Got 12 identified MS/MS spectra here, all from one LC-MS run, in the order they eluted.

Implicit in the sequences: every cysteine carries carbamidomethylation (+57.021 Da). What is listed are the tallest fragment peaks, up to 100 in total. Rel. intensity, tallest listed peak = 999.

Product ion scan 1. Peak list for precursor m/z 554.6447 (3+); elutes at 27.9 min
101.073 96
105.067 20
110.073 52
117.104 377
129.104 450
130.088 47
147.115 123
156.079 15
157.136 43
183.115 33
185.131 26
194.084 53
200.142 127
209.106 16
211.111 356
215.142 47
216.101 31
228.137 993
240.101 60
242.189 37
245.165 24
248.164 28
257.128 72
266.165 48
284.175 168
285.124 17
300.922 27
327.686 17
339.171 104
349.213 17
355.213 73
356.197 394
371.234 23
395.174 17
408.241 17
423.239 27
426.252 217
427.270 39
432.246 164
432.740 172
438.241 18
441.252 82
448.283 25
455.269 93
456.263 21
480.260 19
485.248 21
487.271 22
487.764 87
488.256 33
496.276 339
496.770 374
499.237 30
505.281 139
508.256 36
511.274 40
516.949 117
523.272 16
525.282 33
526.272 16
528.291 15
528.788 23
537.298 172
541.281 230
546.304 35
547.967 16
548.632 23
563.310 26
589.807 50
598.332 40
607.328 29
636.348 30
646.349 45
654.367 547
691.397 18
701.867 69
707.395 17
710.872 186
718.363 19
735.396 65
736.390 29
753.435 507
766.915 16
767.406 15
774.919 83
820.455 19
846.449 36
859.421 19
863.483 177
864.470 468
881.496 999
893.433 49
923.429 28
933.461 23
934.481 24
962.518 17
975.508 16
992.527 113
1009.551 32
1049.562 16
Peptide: IKEIETQEKDVTTK
Match confidence: fairly high, 90%
Calculated mass: 1660.8883 Da
Peak annotations: 147.115 y1, 248.164 y2, 349.213 y3, 448.283 y4, 563.310 y5, 820.455 y7, 1049.562 y9, 525.282 y9++, 589.807 y10++, 646.349 y11++, 710.872 y12++, 774.919 y13++, 516.949 y13+++, 242.189 b2, 371.234 b3, 129.104 y1-H2O, 130.088 y1-NH3, 701.867 y12-H2O++, 101.073 imm. Q
Apparently also in the isolation window: VQQVLDAAHK, charge 2, m/z 554.82; its peaks: 228.137 b2, 284.175 y2, 355.213 y3, 356.197 b3, 426.252 y4, 455.269 b4, 541.281 y5, 654.367 y6, 753.435 y7, 881.496 y8, 962.518 b9, 1009.551 y9

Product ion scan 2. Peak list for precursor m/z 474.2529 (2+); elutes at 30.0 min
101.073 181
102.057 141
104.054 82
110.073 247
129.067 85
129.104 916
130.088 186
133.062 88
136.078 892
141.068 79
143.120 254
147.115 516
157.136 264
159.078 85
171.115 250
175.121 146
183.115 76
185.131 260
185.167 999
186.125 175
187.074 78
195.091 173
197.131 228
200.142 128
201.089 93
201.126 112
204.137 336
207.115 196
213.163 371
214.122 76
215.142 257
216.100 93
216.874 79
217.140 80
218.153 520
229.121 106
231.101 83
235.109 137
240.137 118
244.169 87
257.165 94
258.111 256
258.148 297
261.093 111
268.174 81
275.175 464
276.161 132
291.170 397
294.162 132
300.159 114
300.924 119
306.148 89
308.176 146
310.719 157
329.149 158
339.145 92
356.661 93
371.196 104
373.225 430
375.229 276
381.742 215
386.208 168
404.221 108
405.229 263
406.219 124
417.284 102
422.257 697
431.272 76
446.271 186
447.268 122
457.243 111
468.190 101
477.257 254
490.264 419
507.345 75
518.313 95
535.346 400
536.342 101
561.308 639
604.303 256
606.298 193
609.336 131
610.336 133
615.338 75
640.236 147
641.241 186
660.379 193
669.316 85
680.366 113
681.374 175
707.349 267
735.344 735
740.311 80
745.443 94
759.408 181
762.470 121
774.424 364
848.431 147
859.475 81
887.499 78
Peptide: VLMEAEQK
Match confidence: high, 99%
Calculated mass: 946.4794 Da
Peak annotations: 147.115 y1, 275.175 y2, 404.221 y3, 604.303 y5, 735.344 y6, 848.431 y7, 213.163 b2, 129.104 y1-H2O, 130.088 y1-NH3, 257.165 y2-H2O, 258.148 y2-NH3, 386.208 y3-H2O, 457.243 y4-H2O, 185.167 a2, 329.149 internal-AEQ, 101.073 imm. Q, 102.057 imm. E, 104.054 imm. M

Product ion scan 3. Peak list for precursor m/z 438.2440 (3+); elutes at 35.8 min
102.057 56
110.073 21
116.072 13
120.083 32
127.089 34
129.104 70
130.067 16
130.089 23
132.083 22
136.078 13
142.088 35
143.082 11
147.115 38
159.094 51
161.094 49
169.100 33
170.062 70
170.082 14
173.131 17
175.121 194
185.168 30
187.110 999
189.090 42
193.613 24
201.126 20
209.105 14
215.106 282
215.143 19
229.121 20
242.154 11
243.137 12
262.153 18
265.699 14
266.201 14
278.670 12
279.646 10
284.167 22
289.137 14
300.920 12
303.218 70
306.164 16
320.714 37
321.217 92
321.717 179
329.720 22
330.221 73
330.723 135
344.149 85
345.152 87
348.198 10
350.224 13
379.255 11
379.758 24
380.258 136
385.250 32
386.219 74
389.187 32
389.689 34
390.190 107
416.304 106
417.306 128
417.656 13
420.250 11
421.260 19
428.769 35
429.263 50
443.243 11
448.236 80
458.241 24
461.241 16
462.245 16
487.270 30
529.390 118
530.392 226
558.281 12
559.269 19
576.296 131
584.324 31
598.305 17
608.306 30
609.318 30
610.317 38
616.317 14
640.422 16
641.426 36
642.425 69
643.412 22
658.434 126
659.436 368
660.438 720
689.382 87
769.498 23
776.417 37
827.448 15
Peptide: VLHAYIETPNR
Match confidence: fairly high, 90%
Calculated mass: 1311.6935 Da
Peak annotations: 175.121 y1, 386.219 y3, 193.613 y3++, 487.270 y4, 616.317 y5, 350.224 b3, 421.260 b4, 584.324 b5, 598.305 y5-H2O, 185.168 a2, 102.057 imm. E, 110.073 imm. H, 136.078 imm. Y
Apparently also in the isolation window: TSIQWSR, charge 2, m/z 439.24; its peaks: 189.090 b2, 262.153 y2, 448.236 y3, 576.296 y4, 689.382 y5, 776.417 y6

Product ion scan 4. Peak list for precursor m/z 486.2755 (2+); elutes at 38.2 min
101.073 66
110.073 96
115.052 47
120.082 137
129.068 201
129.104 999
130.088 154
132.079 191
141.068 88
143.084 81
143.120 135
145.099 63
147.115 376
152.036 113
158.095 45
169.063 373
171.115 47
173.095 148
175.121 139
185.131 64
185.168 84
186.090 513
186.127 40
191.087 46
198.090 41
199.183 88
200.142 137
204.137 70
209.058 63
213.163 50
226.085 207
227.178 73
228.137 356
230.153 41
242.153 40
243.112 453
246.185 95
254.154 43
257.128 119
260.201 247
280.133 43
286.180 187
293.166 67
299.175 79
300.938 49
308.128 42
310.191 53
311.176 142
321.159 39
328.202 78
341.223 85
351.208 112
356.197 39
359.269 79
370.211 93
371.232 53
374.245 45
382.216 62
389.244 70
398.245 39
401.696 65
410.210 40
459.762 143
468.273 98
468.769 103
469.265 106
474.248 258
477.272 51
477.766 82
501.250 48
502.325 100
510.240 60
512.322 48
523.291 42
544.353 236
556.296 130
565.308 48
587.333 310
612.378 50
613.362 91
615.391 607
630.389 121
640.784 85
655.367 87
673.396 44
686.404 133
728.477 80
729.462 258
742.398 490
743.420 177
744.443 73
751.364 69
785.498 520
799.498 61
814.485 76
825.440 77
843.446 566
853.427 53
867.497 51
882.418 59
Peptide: KTSVSFFR
Match confidence: fairly high, 90%
Calculated mass: 970.5236 Da
Peak annotations: 175.121 y1, 469.265 y3, 556.296 y4, 655.367 y5, 742.398 y6, 843.446 y7, 230.153 b2, 158.095 y1-NH3, 825.440 y7-H2O, 299.175 b3-H2O, 398.245 b4-H2O, 477.272 prec-H2O++, 477.766 prec-NH3++, 120.082 imm. F
Apparently also in the isolation window: GQGIAGQLVK, charge 2, m/z 485.79; its peaks: 147.115 y1, 186.090 b2, 243.112 b3, 246.185 y2, 356.197 b4, 359.269 y3, 544.353 y5, 615.391 y6, 728.477 y7, 785.498 y8

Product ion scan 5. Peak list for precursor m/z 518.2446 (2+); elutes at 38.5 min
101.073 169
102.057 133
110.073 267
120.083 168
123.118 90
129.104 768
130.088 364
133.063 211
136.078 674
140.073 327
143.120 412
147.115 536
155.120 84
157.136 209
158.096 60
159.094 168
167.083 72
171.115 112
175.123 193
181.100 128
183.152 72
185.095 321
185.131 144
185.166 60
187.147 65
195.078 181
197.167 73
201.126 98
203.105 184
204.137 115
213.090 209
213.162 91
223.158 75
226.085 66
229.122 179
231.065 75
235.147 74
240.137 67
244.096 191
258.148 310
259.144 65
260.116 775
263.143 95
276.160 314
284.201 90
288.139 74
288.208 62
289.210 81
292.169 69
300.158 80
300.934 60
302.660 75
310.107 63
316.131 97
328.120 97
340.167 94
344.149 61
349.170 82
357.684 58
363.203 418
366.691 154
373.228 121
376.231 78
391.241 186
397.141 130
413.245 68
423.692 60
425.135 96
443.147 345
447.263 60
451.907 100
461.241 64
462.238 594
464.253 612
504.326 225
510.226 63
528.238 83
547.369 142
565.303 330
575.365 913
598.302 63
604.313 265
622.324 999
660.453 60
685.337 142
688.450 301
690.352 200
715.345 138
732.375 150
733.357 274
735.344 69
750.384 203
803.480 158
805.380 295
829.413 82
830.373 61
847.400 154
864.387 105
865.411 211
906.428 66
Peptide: ETDDIWEK
Match confidence: high, 99%
Calculated mass: 1034.4557 Da
Peak annotations: 147.115 y1, 276.160 y2, 462.238 y3, 690.352 y5, 805.380 y6, 906.428 y7, 129.104 y1-H2O, 130.088 y1-NH3, 258.148 y2-H2O, 213.090 b2-H2O, 328.120 b3-H2O, 443.147 b4-H2O, 102.057 a1, 203.105 a2, 344.149 internal-DDI, 159.094 imm. W
Apparently also in the isolation window: KYVLAIDQGTTSTR, charge 3, m/z 518.29; its peaks: 292.169 b2, 363.203 y3, 391.241 b3, 464.253 y4, 504.326 b4, 565.303 y5, 575.365 b5, 622.324 y6, 688.450 b6, 750.384 y7, 865.411 y8

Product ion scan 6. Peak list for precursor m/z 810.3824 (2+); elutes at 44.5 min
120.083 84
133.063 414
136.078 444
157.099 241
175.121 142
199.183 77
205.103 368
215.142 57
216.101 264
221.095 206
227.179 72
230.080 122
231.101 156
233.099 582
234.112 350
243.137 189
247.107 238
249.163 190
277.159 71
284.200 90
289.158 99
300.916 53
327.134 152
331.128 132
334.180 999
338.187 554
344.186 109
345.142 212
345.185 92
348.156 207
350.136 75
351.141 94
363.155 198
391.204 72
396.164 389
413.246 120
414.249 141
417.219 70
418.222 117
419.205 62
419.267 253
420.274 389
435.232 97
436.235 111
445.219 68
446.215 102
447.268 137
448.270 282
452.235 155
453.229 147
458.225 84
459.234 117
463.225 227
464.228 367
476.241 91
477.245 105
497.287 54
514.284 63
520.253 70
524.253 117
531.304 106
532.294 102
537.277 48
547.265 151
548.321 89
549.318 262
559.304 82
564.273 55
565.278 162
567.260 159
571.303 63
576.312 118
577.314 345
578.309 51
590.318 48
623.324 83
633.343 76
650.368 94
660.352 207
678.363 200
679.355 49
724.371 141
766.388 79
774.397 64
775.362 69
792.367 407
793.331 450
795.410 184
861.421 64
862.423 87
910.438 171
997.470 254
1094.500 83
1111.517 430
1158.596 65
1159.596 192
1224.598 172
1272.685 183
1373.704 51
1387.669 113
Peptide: TMYLNSDATVADYR
Match confidence: high, 99%
Calculated mass: 1618.7297 Da
Peak annotations: 175.121 y1, 338.187 y2, 524.253 y4, 623.324 y5, 724.371 y6, 795.410 y7, 910.438 y8, 997.470 y9, 1111.517 y10, 1224.598 y11, 1387.669 y12, 233.099 b2, 396.164 b3, 205.103 a2, 350.136 internal-ADY, 391.204 internal-YLN, 136.078 imm. Y

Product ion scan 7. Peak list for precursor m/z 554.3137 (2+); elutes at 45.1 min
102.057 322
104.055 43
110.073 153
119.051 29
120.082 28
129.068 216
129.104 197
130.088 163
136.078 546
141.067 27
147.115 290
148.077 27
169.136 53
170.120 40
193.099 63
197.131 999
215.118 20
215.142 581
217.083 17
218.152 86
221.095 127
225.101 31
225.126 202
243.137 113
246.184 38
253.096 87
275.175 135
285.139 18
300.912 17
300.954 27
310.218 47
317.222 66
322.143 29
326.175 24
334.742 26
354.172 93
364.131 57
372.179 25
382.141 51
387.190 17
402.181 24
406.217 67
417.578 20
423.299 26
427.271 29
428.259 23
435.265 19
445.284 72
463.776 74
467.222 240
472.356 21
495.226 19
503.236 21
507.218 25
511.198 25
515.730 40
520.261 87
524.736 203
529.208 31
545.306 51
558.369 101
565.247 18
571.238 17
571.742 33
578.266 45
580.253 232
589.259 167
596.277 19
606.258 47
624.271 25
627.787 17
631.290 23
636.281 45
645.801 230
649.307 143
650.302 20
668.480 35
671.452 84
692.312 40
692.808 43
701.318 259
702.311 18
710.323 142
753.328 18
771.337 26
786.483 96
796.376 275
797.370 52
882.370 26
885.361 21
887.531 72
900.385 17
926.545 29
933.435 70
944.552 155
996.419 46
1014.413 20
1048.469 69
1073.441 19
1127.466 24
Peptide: YGTDLIQAVK
Match confidence: high, 99%
Calculated mass: 1106.5972 Da
Peak annotations: 147.115 y1, 246.184 y2, 317.222 y3, 445.284 y4, 558.369 y5, 671.452 y6, 786.483 y7, 887.531 y8, 944.552 y9, 221.095 b2, 322.143 b3, 129.104 y1-H2O, 130.088 y1-NH3, 427.271 y4-H2O, 428.259 y4-NH3, 435.265 y8-H2O++, 926.545 y9-H2O, 463.776 y9-H2O++, 193.099 a2, 545.306 prec-H2O++, 387.190 internal-GTDL, 136.078 imm. Y
Apparently also in the isolation window: EIELEDHFENMGAK, charge 3, m/z 554.59; its peaks: 218.152 y2, 243.137 b2, 275.175 y3, 372.179 b3, 406.217 y4, 520.261 y5, 649.307 y6, 796.376 y7, 933.435 y8, 1048.469 y9

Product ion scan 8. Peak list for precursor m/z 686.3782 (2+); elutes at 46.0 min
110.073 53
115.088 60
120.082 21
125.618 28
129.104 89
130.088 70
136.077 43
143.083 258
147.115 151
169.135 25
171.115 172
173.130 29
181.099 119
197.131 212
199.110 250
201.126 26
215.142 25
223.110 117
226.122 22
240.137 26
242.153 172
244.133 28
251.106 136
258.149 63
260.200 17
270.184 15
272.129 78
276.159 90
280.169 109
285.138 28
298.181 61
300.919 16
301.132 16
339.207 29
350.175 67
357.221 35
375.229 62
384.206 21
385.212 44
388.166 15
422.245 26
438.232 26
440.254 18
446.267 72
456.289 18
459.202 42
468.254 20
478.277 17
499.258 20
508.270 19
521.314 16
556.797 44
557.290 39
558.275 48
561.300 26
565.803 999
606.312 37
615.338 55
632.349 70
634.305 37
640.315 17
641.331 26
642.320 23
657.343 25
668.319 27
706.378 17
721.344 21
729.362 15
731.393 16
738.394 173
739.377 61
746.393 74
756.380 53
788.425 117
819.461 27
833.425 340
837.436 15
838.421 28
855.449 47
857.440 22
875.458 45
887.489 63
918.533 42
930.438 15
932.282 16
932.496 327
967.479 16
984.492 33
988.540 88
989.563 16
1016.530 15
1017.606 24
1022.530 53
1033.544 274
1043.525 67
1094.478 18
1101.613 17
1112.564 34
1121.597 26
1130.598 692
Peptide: AAVPTVSNWAVEK
Match confidence: high, 99%
Calculated mass: 1370.7194 Da
Peak annotations: 147.115 y1, 276.159 y2, 375.229 y3, 446.267 y4, 632.349 y5, 746.393 y6, 833.425 y7, 932.496 y8, 1033.544 y9, 1130.598 y10, 565.803 y10++, 615.338 y11++, 143.083 b2, 242.153 b3, 339.207 b4, 440.254 b5, 129.104 y1-H2O, 130.088 y1-NH3, 258.149 y2-H2O, 357.221 y3-H2O, 729.362 y6-NH3, 508.270 y9-H2O++, 556.797 y10-H2O++, 557.290 y10-NH3++, 422.245 b5-H2O, 521.314 b6-H2O, 115.088 a2, 169.135 internal-VP-CO, 171.115 internal-AV, 173.130 internal-TV-CO, 181.099 internal-PT-H2O, 197.131 internal-VP, 199.110 internal-PT, 201.126 internal-TV, 280.169 internal-VPT-H2O, 298.181 internal-VPT, 301.132 internal-NW, 385.212 internal-PTVS, 388.166 internal-SNW, 459.202 internal-SNWA, 499.258 internal-PTVSN
Apparently also in the isolation window: SYVFHPYSMIK, charge 2, m/z 686.35; its peaks: 251.106 b2, 260.200 y2, 350.175 b3, 478.277 y4, 634.305 b5, 738.394 y6, 875.458 y7, 1022.530 y8, 1121.597 y9

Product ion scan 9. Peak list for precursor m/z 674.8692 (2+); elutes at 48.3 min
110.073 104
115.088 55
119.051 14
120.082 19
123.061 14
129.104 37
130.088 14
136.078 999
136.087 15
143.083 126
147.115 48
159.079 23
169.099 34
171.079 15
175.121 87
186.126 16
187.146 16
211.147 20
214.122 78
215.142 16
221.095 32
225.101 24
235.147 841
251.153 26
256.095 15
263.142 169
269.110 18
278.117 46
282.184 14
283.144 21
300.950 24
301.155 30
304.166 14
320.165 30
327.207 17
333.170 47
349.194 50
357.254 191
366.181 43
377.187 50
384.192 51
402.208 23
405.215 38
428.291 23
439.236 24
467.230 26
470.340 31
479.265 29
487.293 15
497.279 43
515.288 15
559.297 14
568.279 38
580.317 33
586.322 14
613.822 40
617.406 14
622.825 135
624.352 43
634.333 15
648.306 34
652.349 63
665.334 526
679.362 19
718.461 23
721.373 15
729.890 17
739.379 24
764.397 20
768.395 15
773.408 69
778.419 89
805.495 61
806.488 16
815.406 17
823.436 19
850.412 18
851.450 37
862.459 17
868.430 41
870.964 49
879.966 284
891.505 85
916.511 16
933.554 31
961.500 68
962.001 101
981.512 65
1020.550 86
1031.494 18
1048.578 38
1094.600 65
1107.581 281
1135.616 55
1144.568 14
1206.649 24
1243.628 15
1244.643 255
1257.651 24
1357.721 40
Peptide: AAASDQSTFLPLK
Match confidence: fairly high, 90%
Calculated mass: 1347.7034 Da
Peak annotations: 147.115 y1, 357.254 y3, 470.340 y4, 617.406 y5, 718.461 y6, 805.495 y7, 933.554 y8, 1048.578 y9, 1135.616 y10, 1206.649 y11, 143.083 b2, 214.122 b3, 301.155 b4, 129.104 y1-H2O, 130.088 y1-NH3, 283.144 b4-H2O, 115.088 a2, 186.126 a3, 120.082 imm. F

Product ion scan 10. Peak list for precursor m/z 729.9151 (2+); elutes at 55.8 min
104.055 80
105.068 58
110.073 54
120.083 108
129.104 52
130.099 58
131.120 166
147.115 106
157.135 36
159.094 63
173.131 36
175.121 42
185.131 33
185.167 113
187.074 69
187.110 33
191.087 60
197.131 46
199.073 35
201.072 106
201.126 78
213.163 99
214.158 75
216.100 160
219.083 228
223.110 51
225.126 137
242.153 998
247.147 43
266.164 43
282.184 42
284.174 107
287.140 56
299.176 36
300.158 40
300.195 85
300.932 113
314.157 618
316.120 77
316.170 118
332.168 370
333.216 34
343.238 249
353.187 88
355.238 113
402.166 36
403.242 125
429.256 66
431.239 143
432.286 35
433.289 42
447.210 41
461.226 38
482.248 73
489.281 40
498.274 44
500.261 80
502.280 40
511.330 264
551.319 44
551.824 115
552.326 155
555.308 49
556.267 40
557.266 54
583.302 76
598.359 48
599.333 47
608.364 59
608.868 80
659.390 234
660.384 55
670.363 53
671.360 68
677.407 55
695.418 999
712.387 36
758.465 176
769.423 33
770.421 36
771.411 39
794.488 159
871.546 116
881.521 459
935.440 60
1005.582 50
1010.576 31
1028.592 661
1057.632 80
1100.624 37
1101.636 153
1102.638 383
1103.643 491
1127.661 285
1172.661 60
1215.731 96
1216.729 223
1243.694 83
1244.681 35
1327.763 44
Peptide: MSIVFSVPSPAPVK
Match confidence: high, 99%
Calculated mass: 1457.7952 Da
Peak annotations: 147.115 y1, 343.238 y3, 511.330 y5, 598.359 y6, 695.418 y7, 794.488 y8, 881.521 y9, 1028.592 y10, 1127.661 y11, 219.083 b2, 332.168 b3, 431.239 b4, 129.104 y1-H2O, 677.407 y7-H2O, 1010.576 y10-H2O, 201.072 b2-H2O, 314.157 b3-H2O, 191.087 a2, 403.242 a4, 173.131 internal-SI-CO, 185.167 internal-IV-CO, 187.110 internal-SV, 197.131 internal-VP, 201.126 internal-SI, 213.163 internal-IV, 247.147 internal-VF, 282.184 internal-SIV-H2O, 300.195 internal-SIV, 353.187 internal-PSPA, 104.055 imm. M, 120.083 imm. F
Apparently also in the isolation window: SQADWLVGLNVTR, charge 2, m/z 729.90; its peaks: 175.121 y1, 216.100 b2, 287.140 b3, 402.166 b4, 489.281 y4, 659.390 y6, 758.465 y7, 871.546 y8, 1057.632 y9, 1172.661 y10, 1243.694 y11

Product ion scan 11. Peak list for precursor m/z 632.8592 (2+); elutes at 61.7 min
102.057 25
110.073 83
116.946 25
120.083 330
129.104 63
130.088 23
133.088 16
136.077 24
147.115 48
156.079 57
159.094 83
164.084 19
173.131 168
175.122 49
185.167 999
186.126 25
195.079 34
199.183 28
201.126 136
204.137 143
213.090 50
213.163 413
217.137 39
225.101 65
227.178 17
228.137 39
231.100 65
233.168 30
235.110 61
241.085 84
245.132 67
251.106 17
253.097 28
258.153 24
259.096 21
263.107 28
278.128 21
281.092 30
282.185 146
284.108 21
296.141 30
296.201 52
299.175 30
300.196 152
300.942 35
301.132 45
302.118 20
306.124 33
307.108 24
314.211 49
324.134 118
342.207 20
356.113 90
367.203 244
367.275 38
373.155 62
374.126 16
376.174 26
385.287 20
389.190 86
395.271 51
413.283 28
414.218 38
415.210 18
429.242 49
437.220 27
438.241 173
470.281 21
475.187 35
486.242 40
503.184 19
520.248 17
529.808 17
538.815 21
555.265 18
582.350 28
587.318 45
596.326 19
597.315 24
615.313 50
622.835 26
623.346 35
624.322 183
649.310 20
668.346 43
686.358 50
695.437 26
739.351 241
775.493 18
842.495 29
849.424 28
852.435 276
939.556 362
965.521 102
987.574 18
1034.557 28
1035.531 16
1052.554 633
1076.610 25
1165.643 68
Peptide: VLSLLDWAYGK
Match confidence: high, 99%
Calculated mass: 1263.6863 Da
Peak annotations: 147.115 y1, 204.137 y2, 367.203 y3, 438.241 y4, 624.322 y5, 739.351 y6, 852.435 y7, 965.521 y8, 1052.554 y9, 1165.643 y10, 213.163 b2, 300.196 b3, 413.283 b4, 129.104 y1-H2O, 130.088 y1-NH3, 186.126 y2-H2O, 1035.531 y9-NH3, 282.185 b3-H2O, 395.271 b4-H2O, 185.167 a2, 385.287 a4, 173.131 internal-LS-CO, 199.183 internal-LL-CO, 201.126 internal-LS, 227.178 internal-LL, 235.110 internal-AY, 296.201 internal-LSL-H2O, 302.118 internal-DW, 314.211 internal-LSL, 342.207 internal-LLD, 373.155 internal-DWA, 429.242 internal-SLLD, 486.242 internal-LDWA, 136.077 imm. Y, 159.094 imm. W

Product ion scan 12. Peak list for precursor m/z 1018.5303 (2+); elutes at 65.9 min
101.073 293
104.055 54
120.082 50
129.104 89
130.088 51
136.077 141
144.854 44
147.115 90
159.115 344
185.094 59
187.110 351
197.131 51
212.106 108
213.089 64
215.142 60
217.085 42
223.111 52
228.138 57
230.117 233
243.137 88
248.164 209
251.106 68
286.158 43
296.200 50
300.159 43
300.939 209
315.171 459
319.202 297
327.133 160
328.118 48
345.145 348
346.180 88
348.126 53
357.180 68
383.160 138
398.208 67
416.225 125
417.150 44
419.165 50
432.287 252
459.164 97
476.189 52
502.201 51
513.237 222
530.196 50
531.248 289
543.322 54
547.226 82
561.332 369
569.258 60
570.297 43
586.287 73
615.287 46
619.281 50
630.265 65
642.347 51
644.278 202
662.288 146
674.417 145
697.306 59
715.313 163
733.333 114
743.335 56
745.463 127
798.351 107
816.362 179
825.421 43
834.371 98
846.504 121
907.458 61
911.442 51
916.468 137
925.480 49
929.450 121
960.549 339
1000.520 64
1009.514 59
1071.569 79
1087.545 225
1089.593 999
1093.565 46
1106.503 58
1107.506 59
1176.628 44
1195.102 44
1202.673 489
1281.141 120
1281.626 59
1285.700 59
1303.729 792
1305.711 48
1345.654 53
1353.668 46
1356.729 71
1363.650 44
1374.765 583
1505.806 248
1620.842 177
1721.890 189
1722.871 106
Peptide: SVQTDMATIENTAIELATK
Match confidence: high, 99%
Calculated mass: 2035.0143 Da
Peak annotations: 147.115 y1, 248.164 y2, 319.202 y3, 432.287 y4, 561.332 y5, 674.417 y6, 846.504 y8, 960.549 y9, 1089.593 y10, 1202.673 y11, 1303.729 y12, 1374.765 y13, 1505.806 y14, 1620.842 y15, 1721.890 y16, 925.480 y17++, 187.110 b2, 315.171 b3, 531.248 b5, 662.288 b6, 733.333 b7, 834.371 b8, 129.104 y1-H2O, 130.088 y1-NH3, 543.322 y5-H2O, 916.468 y17-H2O++, 398.208 b4-H2O, 513.237 b5-H2O, 644.278 b6-H2O, 715.313 b7-H2O, 816.362 b8-H2O, 929.450 b9-H2O, 159.115 a2, 1009.514 prec-H2O++, 197.131 internal-TI-H2O, 212.106 internal-QT-H2O, 215.142 internal-TI, 217.085 internal-TD, 228.138 internal-VQ, 230.117 internal-QT, 243.137 internal-IE, 327.133 internal-QTD-H2O, 345.145 internal-QTD, 348.126 internal-TDM, 357.180 internal-IEN, 419.165 internal-TDMA, 476.189 internal-QTDM, 101.073 imm. Q, 104.055 imm. M

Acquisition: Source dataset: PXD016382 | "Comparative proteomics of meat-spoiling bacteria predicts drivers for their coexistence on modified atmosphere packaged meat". Experimental condition: material: bacterial cells; medium: meat simulation medium; time: exponential growth phase. The proteins underwent trypsin digestion. Spectra from Q Exactive HF-X, fragmentation method HCD.